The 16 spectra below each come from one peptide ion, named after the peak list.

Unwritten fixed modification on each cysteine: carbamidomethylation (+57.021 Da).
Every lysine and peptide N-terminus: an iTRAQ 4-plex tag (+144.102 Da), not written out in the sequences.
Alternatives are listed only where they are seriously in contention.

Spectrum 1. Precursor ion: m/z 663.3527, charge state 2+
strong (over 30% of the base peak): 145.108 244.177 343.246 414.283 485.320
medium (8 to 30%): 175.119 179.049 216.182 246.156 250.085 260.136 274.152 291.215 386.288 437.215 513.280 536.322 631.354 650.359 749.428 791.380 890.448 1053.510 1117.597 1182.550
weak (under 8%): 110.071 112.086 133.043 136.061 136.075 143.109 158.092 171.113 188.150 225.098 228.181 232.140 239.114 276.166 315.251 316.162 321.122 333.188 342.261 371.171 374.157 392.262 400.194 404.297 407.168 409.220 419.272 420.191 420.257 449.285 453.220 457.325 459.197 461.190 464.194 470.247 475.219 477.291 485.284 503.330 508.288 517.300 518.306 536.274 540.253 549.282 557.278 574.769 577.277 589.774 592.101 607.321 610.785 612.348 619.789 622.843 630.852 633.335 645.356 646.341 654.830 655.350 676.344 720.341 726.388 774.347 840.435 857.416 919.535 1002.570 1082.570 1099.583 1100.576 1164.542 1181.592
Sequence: DM(+15.99)GLVNSGTK (0.90)
PTMs: oxidation on M2
Error: +0.6 ppm
Residues the ladder does not order: none
Ions assigned:
mz,ion
145.11,intact tag
291.22,y1
631.35,precursor-CH4SO++
650.36,y5
749.43,y6
260.14,b1
513.28,b4-CH4SO
536.32,y4
577.28,b4
549.28,a4
449.29,y3
400.19,b3-CH4SO
1002.57,y9-CH4SO
919.54,y8
232.14,a1
726.39,b6-CH4SO
464.19,b3
392.26,y2
612.35,b5-CH4SO
633.34,y5-NH3
518.31,y4-H2O
676.34,b5
407.17,b2

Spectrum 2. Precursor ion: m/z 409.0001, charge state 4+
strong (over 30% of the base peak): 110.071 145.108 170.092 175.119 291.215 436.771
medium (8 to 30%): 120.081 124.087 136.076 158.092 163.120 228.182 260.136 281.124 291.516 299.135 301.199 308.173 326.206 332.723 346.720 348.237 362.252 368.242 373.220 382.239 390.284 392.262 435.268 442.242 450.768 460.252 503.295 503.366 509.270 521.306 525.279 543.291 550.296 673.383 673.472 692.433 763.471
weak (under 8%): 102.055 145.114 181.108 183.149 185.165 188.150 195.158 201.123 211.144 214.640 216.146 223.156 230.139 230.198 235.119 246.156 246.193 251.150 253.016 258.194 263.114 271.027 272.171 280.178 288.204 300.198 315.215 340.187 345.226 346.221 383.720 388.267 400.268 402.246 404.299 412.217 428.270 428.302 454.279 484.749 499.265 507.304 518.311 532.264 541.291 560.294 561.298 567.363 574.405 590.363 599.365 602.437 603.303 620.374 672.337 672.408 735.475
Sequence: KFQAHLVETK (0.99)
PTMs: only the fixed ones
Error: -0.7 ppm
Residues the ladder does not order: K1-Q3
Ions assigned:
mz,ion
110.07,Imm-H
291.22,y1
145.11,intact tag
346.72,b3++
392.26,y2
763.47,b4
382.24,b4++
692.43,b3
521.31,y3
503.30,y3-H2O
120.08,Imm-F
450.77,b5++
620.37,y4
735.48,a4
102.06,Imm-E

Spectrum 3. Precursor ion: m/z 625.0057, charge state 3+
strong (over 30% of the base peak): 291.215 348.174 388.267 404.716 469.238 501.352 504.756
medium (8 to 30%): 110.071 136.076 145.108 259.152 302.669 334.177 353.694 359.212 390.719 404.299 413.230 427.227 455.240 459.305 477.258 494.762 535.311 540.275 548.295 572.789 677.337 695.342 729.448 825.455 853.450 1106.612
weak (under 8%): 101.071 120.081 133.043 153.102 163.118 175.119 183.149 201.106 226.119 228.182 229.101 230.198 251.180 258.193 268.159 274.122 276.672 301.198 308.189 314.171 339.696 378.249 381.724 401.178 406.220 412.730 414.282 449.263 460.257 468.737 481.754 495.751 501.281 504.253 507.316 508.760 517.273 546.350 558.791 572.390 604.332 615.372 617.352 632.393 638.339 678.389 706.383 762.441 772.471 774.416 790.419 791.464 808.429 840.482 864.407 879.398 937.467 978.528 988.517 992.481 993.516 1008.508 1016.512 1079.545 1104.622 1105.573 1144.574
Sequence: KECFYQPMPLK (0.99)
PTMs: only the fixed ones
Error: -2.7 ppm
Residues the ladder does not order: K1-E2
Ions assigned:
mz,ion
291.22,y1
501.35,y3
145.11,intact tag
404.30,y2
136.08,Imm-Y
353.69,b3++
427.23,b4++
825.46,a4
572.79,b6++
729.45,y5
853.45,b4
508.76,b5++
120.08,Imm-F
133.04,Imm-C(cam)
308.19,y4-NH3++
632.39,y4
1016.51,b5
615.37,y4-NH3
988.52,a5
251.18,y3++
678.39,a3
101.07,Imm-Q
1144.57,b6
706.38,b3
546.35,b2
840.48,y6-NH3

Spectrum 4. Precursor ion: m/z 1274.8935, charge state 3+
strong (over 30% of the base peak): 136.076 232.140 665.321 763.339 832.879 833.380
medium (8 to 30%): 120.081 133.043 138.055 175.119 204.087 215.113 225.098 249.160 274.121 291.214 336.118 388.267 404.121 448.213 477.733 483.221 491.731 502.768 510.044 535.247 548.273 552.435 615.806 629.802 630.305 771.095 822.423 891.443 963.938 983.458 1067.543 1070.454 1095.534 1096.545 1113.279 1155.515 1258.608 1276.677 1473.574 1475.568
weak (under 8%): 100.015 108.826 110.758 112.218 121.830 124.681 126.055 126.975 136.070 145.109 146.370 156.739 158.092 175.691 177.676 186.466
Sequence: RDFTGTCIYAYGDYVFYICNEGSYPMSTDGR (0.90)
PTMs: only the fixed ones
Error: +0.7 ppm
Residues the ladder does not order: R1-T6, Y11-D13, Y14-V15, F16-I18, C19-E21, G22-Y24, P25-M26, T28-D29
Ions assigned:
mz,ion
136.08,Imm-Y
232.14,y2
763.34,y7
833.38,b13++ isotope
665.32,b10++
832.88,b13++
548.27,b8++
1070.45,y10
1067.54,a8
491.73,b7++
336.12,internal-YGD
822.42,b6
175.12,y1
535.25,y5
120.08,Imm-F
133.04,Imm-C(cam)
1258.61,b9
630.31,b9++ isotope
629.80,b9++
1095.53,b8
483.22,b7-NH3++
274.12,internal-CI
404.12,internal-CNE
1473.57,y13
448.21,y4
963.94,b15++
215.11,y2-NH3
145.11,intact tag
158.09,y1-NH3

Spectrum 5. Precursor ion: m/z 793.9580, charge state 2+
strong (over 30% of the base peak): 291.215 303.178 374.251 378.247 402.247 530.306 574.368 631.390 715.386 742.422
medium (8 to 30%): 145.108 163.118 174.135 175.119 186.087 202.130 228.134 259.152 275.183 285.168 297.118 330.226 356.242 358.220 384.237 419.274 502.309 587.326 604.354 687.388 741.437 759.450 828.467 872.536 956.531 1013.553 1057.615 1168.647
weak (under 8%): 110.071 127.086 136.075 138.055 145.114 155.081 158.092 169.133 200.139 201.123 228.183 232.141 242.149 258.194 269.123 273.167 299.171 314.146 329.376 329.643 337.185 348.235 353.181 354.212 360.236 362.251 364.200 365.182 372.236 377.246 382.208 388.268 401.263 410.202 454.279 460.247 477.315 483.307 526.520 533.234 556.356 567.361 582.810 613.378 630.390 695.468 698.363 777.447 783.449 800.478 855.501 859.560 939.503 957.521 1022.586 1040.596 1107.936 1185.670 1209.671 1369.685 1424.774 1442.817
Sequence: GTVQGQLQGPVSK (0.99)
PTMs: only the fixed ones
Error: -1.1 ppm
Residues the ladder does not order: none
Ions assigned:
mz,ion
378.25,y2
631.39,y5
291.22,y1
303.18,b2
402.25,b3
715.39,b6
530.31,b4
574.37,y4
742.42,y6-NH3
374.25,a3
587.33,b5
202.13,b1
145.11,intact tag
1057.62,y9
872.54,y7
275.18,a2
828.47,b7
741.44,y6-H2O
384.24,b3-H2O
687.39,a6
759.45,y6
285.17,b2-H2O
186.09,internal-QG
502.31,a4
1168.65,y10-NH3
956.53,b8
174.14,a1
228.13,internal-VQ
1013.55,b9
698.36,b6-NH3
1185.67,y10
360.24,y2-H2O
299.17,internal-GQL
155.08,internal-GP
200.14,internal-VQ-CO
382.21,internal-QGPV
314.15,internal-QGQ
242.15,internal-QL
127.09,internal-GP-CO
613.38,y5-H2O
800.48,a7
477.32,y3
556.36,y4-H2O
939.50,b8-NH3
1209.67,b11
855.50,y7-NH3
201.12,internal-TV
158.09,internal-QG-CO

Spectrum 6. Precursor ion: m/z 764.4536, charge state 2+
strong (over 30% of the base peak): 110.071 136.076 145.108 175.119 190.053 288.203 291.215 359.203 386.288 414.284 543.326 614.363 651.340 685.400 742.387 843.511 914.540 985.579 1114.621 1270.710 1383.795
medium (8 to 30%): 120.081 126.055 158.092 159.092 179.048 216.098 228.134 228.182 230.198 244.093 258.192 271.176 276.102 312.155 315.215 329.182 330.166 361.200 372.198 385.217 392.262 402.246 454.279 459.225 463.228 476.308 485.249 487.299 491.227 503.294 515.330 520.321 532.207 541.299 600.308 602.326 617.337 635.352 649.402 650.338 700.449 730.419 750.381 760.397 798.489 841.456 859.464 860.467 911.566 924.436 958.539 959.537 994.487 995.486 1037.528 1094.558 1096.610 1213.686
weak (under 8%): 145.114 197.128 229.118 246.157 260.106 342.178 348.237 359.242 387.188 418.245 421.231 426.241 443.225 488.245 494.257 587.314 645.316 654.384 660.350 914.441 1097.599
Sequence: LGVEAALINTNLR (0.99)
PTMs: only the fixed ones
Error: +1.6 ppm
Residues the ladder does not order: none
Ions assigned:
mz,ion
175.12,y1
1270.71,y12
1114.62,y10
386.29,a3
985.58,y9
685.40,b6
543.33,b4
145.11,intact tag
288.20,y2
414.28,b3
914.54,y8
614.36,b5
843.51,y7
315.22,b2
617.34,y5
258.19,b1
730.42,y6
798.49,b7
271.18,y2-NH3
158.09,y1-NH3
1213.69,y11
230.20,a1
216.10,internal-NT
385.22,y3-NH3
1096.61,y10-H2O
402.25,y3
329.18,internal-INT
228.13,internal-IN
503.29,y4
911.57,b8
600.31,y5-NH3
515.33,a4
443.23,internal-INTN
229.12,internal-VE
1097.60,y10-NH3

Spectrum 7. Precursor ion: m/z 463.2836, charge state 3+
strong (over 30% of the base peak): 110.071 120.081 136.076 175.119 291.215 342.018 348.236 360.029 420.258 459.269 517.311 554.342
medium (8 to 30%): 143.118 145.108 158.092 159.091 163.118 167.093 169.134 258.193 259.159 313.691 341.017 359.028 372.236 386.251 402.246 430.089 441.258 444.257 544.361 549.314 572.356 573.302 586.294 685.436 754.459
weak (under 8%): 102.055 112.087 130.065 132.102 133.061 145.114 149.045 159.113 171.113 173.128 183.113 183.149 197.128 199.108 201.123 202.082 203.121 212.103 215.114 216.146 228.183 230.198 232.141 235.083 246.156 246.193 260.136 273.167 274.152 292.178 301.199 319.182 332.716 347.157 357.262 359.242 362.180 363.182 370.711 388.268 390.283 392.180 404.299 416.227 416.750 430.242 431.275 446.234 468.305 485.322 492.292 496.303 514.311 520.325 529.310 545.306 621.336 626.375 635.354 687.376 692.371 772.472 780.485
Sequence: LNSLLSVPEK (0.99)
PTMs: only the fixed ones
Error: -2.6 ppm
Residues the ladder does not order: none
Ions assigned:
mz,ion
291.22,y1
517.31,y3
459.27,b3
420.26,y2
554.34,b4-H2O
145.11,intact tag
441.26,b3-H2O
259.16,y3++
572.36,b4
754.46,b6-H2O
402.25,y2-H2O
258.19,b1
544.36,a4
372.24,b2
685.44,b5
230.20,a1
431.28,a3
102.06,Imm-E
772.47,b6

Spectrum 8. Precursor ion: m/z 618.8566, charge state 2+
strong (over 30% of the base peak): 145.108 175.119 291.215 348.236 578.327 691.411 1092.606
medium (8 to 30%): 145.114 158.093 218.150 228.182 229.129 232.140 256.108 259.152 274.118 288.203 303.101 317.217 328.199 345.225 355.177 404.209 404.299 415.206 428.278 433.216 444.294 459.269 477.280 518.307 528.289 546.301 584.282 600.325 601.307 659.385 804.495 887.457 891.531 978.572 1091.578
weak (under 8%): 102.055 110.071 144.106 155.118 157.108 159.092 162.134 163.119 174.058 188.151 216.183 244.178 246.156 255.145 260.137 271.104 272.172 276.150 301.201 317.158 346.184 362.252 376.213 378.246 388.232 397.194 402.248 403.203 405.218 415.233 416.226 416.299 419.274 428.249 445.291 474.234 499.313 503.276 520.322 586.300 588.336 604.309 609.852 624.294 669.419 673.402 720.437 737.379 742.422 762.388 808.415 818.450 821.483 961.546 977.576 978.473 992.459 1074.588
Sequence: NSSILTEGK (0.99)
PTMs: only the fixed ones
Error: +1.7 ppm
Residues the ladder does not order: none
Ions assigned:
mz,ion
291.22,y1
348.24,y2
145.11,intact tag
578.33,y4
691.41,y5
433.22,b3
477.28,y3
259.15,b1
546.30,b4
528.29,b4-H2O
415.21,b3-H2O
518.31,a4
804.50,y6
891.53,y7
659.39,b5
459.27,y3-H2O
609.85,precursor-H2O++
742.42,b6-H2O
346.18,b2
405.22,a3
102.06,Imm-E
673.40,y5-H2O

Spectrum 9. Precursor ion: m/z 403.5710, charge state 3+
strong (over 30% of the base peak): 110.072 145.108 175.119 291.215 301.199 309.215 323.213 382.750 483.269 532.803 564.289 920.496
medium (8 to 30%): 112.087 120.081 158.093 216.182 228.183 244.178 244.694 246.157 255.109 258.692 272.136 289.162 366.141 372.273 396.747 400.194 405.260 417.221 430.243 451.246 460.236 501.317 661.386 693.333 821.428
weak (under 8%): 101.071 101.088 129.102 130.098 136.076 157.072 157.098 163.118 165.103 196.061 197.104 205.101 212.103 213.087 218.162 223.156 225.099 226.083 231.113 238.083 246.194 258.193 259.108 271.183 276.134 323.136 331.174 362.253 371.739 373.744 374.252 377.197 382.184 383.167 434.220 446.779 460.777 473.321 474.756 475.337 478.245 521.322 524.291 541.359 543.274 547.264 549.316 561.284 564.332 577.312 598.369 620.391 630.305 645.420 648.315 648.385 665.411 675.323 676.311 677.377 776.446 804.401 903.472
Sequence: VKEFQNR (0.99)
PTMs: only the fixed ones
Error: -0.4 ppm
Residues the ladder does not order: none
Ions assigned:
mz,ion
145.11,intact tag
175.12,y1
323.21,b3++
483.27,y6++
564.29,y4
120.08,Imm-F
693.33,y5
272.14,y2-NH3
158.09,y1-NH3
396.75,b4++
258.69,b2++
417.22,y3
112.09,Imm-R-NH3
216.18,a1
400.19,y3-NH3
289.16,y2
244.18,b1
460.78,b5++
101.07,Imm-Q
675.32,y5-H2O
645.42,b3
547.26,y4-NH3
549.32,internal-KEF
677.38,internal-KEFQ
474.76,y6-NH3++
676.31,y5-NH3

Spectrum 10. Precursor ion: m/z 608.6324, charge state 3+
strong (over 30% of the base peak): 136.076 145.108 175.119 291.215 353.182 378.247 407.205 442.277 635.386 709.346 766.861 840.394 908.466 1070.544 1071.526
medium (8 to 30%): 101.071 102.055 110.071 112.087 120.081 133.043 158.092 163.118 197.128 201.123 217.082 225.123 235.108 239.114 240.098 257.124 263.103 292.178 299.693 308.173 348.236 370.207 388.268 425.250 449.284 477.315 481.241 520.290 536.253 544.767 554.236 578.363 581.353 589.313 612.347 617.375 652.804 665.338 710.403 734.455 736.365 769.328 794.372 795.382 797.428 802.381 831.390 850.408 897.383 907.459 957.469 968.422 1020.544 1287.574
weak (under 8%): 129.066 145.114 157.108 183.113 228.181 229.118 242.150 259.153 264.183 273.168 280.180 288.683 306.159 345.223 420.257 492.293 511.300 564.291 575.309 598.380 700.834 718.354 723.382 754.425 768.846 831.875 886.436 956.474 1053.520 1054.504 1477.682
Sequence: FDLSENCSERPGLR (0.99)
PTMs: only the fixed ones
Error: -0.0 ppm
Residues the ladder does not order: S4-E5, C7-E9
Ions assigned:
mz,ion
175.12,y1
442.28,y4
709.35,y12++
145.11,intact tag
407.21,b2
766.86,y13++
797.43,y7-NH3
652.80,y11++
544.77,y9++
520.29,b3
425.25,y4-NH3
120.08,Imm-F
589.31,b4-H2O
158.09,y1-NH3
581.35,y5-NH3
299.69,y5++
736.37,b5
1287.57,y11-NH3
102.06,Imm-E
292.18,b1
133.04,Imm-C(cam)
850.41,b6
536.25,y9-NH3++
112.09,Imm-R-NH3
598.38,y5
718.35,b5-H2O
956.47,y8-H2O
700.83,y12-NH3++
264.18,a1
492.29,a3
345.22,y3
768.85,b12++
157.11,y1-H2O

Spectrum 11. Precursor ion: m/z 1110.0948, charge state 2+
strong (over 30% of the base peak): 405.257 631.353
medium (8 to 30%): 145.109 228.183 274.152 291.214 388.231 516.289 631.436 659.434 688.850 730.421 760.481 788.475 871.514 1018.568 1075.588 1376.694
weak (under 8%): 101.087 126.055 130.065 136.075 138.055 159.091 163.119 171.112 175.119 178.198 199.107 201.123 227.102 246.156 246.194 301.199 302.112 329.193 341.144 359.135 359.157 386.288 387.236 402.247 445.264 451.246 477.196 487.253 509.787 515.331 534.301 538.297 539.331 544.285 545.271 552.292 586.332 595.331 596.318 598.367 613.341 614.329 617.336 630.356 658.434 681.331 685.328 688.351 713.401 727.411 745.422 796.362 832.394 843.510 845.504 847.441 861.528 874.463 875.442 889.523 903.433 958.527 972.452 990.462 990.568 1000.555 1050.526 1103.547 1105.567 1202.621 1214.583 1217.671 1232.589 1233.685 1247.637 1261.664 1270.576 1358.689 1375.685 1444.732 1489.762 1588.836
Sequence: ELKETEGWDIVPENK (0.99)
PTMs: only the fixed ones
Error: -4.3 ppm
Residues the ladder does not order: none
Ions assigned:
mz,ion
631.35,y4
405.26,y2
291.21,y1
1376.69,b9
688.85,b9++
659.43,b3
788.48,b4
145.11,intact tag
1018.57,b6
730.42,y5
871.51,b5-H2O
1075.59,b7
631.44,a3
516.29,y3-H2O
388.23,y2-NH3
274.15,b1
760.48,a4
534.30,y3
614.33,y4-NH3
889.52,b5
990.57,a6
1358.69,b9-H2O
613.34,y4-H2O
246.16,a1
843.51,y6
227.10,internal-PE
199.11,internal-PE-CO
1000.56,b6-H2O
159.09,Imm-W
515.33,internal-LKE
1261.66,b8
861.53,a5
402.25,internal-KE
387.24,b2
302.11,internal-WD
538.30,b7++
359.14,internal-GWD
1588.84,b11
341.14,internal-PEN
958.53,y7
713.40,y5-NH3
386.29,internal-LK

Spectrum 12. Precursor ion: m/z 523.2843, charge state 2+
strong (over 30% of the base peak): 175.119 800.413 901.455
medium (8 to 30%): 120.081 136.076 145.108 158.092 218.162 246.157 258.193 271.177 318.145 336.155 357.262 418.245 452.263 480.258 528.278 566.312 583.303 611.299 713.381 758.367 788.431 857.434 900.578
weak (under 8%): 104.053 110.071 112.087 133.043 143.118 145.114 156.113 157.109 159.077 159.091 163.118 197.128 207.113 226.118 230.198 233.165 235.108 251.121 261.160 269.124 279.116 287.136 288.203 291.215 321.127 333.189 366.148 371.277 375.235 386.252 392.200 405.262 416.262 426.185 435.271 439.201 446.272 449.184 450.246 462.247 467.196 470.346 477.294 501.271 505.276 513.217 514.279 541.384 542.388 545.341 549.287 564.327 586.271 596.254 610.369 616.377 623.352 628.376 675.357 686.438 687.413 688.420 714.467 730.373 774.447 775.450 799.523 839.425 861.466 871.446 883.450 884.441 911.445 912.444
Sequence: TSFMFLR (0.99)
PTMs: only the fixed ones
Error: -0.7 ppm
Residues the ladder does not order: none
Ions assigned:
mz,ion
175.12,y1
800.41,y6
611.30,b4
480.26,b3
120.08,Imm-F
218.16,a1
145.11,intact tag
271.18,y2-NH3
158.09,y1-NH3
713.38,y5
418.25,y3-NH3
758.37,b5
566.31,y4
246.16,b1
583.30,a4
452.26,a3
233.17,internal-FL-CO
279.12,internal-FM
261.16,internal-FL
435.27,y3
366.15,internal-SFM
730.37,a5
235.11,internal-SF
288.20,y2
462.25,b3-H2O
251.12,internal-FM-CO
514.28,precursor-H2O++
333.19,b2
549.29,y4-NH3
112.09,Imm-R-NH3
104.05,Imm-M
513.22,internal-SFMF
871.45,b6
157.11,y1-H2O
207.11,internal-SF-CO
426.19,internal-FMF
392.20,y6-NH3++

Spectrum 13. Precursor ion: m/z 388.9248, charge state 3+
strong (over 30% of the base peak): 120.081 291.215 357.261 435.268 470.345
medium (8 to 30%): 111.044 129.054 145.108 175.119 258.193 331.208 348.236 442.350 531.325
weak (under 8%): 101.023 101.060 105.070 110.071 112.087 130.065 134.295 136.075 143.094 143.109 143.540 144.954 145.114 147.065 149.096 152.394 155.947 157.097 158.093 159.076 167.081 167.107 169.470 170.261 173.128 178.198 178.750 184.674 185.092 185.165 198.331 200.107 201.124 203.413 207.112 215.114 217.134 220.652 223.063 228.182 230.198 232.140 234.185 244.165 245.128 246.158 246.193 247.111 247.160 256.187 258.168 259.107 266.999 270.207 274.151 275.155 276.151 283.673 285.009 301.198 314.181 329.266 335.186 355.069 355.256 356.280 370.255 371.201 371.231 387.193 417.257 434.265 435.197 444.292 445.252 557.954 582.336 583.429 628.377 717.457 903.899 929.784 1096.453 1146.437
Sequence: LVLLFSGK (0.99)
PTMs: only the fixed ones
Error: +0.3 ppm
Residues the ladder does not order: none
Ions assigned:
mz,ion
120.08,Imm-F
291.22,y1
435.27,y3
357.26,b2
470.35,b3
348.24,y2
145.11,intact tag
258.19,b1
442.35,a3
331.21,y2-NH3
582.34,y4
230.20,a1
329.27,a2
417.26,y3-H2O
583.43,b4

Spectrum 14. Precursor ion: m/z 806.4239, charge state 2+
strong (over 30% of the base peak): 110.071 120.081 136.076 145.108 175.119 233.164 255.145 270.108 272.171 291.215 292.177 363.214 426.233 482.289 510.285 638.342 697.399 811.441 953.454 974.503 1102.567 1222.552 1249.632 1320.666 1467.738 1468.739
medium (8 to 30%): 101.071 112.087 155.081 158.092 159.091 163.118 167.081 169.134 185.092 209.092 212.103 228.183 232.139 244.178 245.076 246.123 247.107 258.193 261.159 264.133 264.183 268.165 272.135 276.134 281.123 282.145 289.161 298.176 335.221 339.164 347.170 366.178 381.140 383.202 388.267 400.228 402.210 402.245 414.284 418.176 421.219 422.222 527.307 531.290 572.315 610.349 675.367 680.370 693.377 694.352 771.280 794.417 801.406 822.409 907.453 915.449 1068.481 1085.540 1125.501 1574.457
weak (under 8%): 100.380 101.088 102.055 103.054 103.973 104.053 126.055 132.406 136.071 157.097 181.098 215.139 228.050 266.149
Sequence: FAFQYNPSLQPR (0.99)
PTMs: only the fixed ones
Error: +0.3 ppm
Residues the ladder does not order: P7-L9
Ions assigned:
mz,ion
120.08,Imm-F
175.12,y1
145.11,intact tag
974.50,y8
697.40,y6
292.18,b1
638.34,b4
510.29,b3
482.29,a3
136.08,Imm-Y
272.17,y2
811.44,y7
426.23,internal-PSLQ
363.21,b2
255.15,y2-NH3
1320.67,y11
1249.63,y10
1102.57,y9
915.45,b6
264.18,a1
801.41,b5
1085.54,y9-NH3
185.09,internal-PS
212.10,internal-NP
347.17,internal-AFQ
794.42,y7-NH3
298.18,internal-PSL
158.09,y1-NH3
276.13,internal-FQ
400.23,y3
383.20,y3-NH3
112.09,Imm-R-NH3
680.37,y6-NH3
610.35,a4
335.22,a2
167.08,internal-PS-H2O
101.07,Imm-Q
157.10,internal-PS-CO

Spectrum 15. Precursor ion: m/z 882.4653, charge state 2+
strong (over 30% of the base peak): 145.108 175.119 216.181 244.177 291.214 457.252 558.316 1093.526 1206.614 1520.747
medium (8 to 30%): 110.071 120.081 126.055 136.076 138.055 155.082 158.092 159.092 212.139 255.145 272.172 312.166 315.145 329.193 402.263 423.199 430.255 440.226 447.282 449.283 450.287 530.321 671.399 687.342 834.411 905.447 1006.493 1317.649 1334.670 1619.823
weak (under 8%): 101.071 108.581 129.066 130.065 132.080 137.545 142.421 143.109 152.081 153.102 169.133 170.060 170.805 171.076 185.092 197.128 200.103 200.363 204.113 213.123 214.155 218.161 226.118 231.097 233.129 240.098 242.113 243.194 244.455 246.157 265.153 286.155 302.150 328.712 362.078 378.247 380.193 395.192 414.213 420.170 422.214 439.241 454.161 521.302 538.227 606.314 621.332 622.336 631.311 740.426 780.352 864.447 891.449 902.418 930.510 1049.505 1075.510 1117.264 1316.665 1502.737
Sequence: VWQLSTAFTEQGPR (0.99)
PTMs: only the fixed ones
Error: +2.1 ppm
Residues the ladder does not order: T9-E10
Ions assigned:
mz,ion
145.11,intact tag
1093.53,y10
558.32,b3
244.18,b1
1206.61,y11
1520.75,y13
457.25,y4
175.12,y1
216.18,a1
159.09,Imm-W
1334.67,y12
1006.49,y9
905.45,y8
255.15,y2-NH3
834.41,y7
530.32,a3
120.08,Imm-F
430.26,b2
272.17,y2
312.17,y3-NH3
671.40,b4
1317.65,y12-NH3
440.23,y4-NH3
687.34,y6
315.15,internal-WQ
158.09,y1-NH3
329.19,y3
155.08,internal-GP
402.26,a2
1316.67,y12-H2O
231.10,internal-TE
740.43,b5-H2O
1502.74,y13-H2O
1075.51,y10-H2O
439.24,y4-H2O
930.51,b7
101.07,Imm-Q

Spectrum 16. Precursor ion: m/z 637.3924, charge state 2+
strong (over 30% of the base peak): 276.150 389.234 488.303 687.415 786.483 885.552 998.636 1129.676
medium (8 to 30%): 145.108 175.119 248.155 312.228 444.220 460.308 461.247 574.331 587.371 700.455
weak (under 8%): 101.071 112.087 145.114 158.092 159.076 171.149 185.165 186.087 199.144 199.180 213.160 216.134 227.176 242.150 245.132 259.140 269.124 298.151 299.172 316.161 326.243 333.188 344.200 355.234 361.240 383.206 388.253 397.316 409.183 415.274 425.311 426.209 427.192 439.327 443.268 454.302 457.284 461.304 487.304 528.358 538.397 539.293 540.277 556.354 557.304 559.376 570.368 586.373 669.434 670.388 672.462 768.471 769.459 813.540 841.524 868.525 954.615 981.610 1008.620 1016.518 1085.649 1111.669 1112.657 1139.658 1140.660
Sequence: MLVVLLQGTR (0.99)
PTMs: only the fixed ones
Error: -0.6 ppm
Residues the ladder does not order: G8-T9
Ions assigned:
mz,ion
786.48,y7
885.55,y8
488.30,b3
687.42,y6
389.23,b2
276.15,b1
587.37,b4
145.11,intact tag
574.33,y5
175.12,y1
248.16,a1
700.46,b5
460.31,a3
461.25,y4
312.23,internal-LVV
444.22,y4-NH3
333.19,y3
213.16,internal-LV
316.16,y3-NH3
158.09,y1-NH3
425.31,internal-LVVL
557.30,y5-NH3
361.24,a2
242.15,internal-LQ
185.17,internal-LV-CO
259.14,y2-NH3
670.39,y6-NH3
199.14,internal-VV
326.24,internal-VLL
559.38,a4
355.23,internal-LLQ
769.46,y7-NH3
813.54,b6
227.18,internal-LL
868.53,y8-NH3
101.07,Imm-Q
186.09,internal-QG
112.09,Imm-R-NH3
159.08,internal-GT
199.18,internal-LL-CO
454.30,internal-VLLQ
768.47,y7-H2O
672.46,a5
299.17,internal-LQG
171.15,internal-VV-CO

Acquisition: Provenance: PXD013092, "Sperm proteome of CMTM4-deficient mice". Sample from Mus musculus. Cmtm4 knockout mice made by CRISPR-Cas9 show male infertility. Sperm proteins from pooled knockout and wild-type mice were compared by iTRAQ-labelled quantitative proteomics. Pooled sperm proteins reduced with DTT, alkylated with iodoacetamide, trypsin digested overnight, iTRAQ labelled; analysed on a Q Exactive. Conditions of this sample: material: sperm; itraq mix: Cmtm4 knockout and wild type. Enzymatic digestion was performed using trypsin. The peptides were measured on Q Exactive.